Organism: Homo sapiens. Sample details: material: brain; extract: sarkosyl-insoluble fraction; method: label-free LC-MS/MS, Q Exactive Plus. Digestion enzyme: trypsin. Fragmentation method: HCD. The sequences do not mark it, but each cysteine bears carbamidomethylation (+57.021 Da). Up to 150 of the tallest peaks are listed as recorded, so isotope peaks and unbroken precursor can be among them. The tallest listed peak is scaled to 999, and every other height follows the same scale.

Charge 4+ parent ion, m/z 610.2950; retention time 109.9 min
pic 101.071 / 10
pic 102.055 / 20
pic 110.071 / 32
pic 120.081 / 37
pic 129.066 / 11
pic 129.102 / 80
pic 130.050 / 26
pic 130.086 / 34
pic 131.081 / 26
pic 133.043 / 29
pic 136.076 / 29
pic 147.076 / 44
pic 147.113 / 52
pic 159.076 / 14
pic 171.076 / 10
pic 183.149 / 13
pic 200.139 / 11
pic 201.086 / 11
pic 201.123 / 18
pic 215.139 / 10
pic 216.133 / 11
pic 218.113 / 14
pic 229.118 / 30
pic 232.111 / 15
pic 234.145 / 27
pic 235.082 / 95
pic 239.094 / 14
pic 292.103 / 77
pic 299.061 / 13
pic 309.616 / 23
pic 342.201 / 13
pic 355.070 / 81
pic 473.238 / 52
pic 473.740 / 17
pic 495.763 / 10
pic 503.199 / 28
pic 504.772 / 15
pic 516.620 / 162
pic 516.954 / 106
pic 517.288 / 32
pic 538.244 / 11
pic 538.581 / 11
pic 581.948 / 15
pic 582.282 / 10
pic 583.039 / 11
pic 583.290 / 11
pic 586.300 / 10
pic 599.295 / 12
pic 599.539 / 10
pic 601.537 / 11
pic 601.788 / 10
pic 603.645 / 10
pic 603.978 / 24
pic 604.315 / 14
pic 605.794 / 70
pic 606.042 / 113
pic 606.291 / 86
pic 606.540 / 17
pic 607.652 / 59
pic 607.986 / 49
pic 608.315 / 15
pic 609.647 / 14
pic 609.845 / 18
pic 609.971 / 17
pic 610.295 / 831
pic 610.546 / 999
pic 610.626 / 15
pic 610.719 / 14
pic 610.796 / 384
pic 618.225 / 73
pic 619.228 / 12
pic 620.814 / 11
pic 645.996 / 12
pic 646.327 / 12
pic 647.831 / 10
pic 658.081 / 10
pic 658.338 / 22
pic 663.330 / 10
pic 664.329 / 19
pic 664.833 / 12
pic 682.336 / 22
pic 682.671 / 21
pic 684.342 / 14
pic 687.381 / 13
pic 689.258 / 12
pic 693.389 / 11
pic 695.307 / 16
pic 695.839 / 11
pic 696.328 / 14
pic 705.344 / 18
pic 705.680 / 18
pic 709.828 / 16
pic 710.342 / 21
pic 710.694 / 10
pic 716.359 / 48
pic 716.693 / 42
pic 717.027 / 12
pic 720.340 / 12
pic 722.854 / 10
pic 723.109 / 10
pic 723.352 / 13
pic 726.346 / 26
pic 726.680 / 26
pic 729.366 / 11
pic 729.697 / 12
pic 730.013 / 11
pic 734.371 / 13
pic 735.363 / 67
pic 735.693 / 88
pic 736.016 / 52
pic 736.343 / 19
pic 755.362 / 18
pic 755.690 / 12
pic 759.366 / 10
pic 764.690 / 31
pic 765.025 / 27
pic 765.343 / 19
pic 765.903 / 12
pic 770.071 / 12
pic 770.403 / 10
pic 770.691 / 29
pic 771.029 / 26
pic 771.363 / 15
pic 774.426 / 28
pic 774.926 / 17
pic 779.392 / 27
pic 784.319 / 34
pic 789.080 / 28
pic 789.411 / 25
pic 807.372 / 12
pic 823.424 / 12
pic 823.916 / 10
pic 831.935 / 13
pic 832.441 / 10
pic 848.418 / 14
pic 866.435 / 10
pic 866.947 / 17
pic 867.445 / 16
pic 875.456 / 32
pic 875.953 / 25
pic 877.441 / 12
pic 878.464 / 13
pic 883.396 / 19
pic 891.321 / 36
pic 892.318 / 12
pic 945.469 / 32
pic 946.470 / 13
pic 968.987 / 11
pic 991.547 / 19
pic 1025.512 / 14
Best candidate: HN(-17.03)GPNDASDGTVRLRGLPFGCSK
Match confidence: 0.75
Other possibilities: something else (confidence 0.25)
Observed mass: 2437.151 Da
Peak identities:
110.071,imm. H
120.081,imm. F
129.102,y1-H2O
130.086,y1-NH3
131.081,int AS-CO
133.043,imm. C(cam)
147.113,y1
159.076,int AS
201.123,int TV
216.133,y2-H2O
234.145,y2
235.082,b2
292.103,b3
309.616,b6++
503.199,b5
516.620,y14+++
516.954,y14+++ M+1
517.288,y14+++ M+2
581.948,b17+++
582.282,b17+++ M+1
605.794,parent-H2O++++
606.042,parent-NH3++++
606.291,parent-NH3++++ M+1
606.540,parent-NH3++++ M+2
607.652,y17+++
607.986,y17+++ M+1
608.315,y17+++ M+2
610.295,parent++++
610.546,parent++++ M+1
610.796,parent++++ M+2
618.225,b6
619.228,b6 M+1
645.996,y18+++
646.327,y18+++ M+1
663.330,b19+++
682.336,b20+++
682.671,b20+++ M+1
689.258,b7
716.359,y20+++
716.693,y20+++ M+1
717.027,y20+++ M+2
735.363,y21+++
735.693,y21+++ M+1
764.690,b22+++
765.025,b22+++ M+1
774.426,y14++
774.926,y14++ M+1
807.372,b16-NH3++
823.424,y15-NH3++
831.935,y15++
832.441,y15++ M+1
866.947,y16-NH3++
867.445,y16-NH3++ M+1
875.456,y16++
875.953,y16++ M+1
891.321,b9
892.318,b9 M+1
1025.512,y19++